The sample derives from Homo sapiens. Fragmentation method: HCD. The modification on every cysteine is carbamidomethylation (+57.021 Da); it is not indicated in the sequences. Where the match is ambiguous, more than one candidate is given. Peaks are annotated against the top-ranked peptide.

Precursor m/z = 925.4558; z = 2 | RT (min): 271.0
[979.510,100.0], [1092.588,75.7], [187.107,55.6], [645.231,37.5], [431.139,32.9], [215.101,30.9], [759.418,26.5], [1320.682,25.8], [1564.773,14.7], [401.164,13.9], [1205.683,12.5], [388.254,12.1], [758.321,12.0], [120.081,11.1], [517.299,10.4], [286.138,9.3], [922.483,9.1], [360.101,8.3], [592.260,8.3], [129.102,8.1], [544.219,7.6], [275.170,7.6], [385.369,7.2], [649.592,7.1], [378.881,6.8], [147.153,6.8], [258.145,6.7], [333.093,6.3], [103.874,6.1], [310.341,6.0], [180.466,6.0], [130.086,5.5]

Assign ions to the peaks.
y1-H2O	129.102
y1-NH3	130.086
a2	187.107
b2	215.101
a3	258.145
y2	275.170
b3	286.138
int(DED)	360.101
y3	388.254
b4	401.164
int(ADED)	431.139
y4	517.299
b6	645.231
b7	758.321
y6	759.418
y7	922.483
y8	979.510
y9	1092.588
y10	1205.683
y11	1320.682
y13	1564.773

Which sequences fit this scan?
DVADEDILGYLEELQK [0.99]

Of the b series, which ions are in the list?
b2, b3, b4, b6 and b7.

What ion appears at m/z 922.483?
You are looking at y7 at m/z 922.483, which corresponds to the last 7 residues (YLEELQK), charge 1+.

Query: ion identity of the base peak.
It is y8 at m/z 979.510: the last 8 residues (GYLEELQK), charge 1+.

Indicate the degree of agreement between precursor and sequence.
From the calculated m/z, 925.4569, an error of -1.2 ppm follows.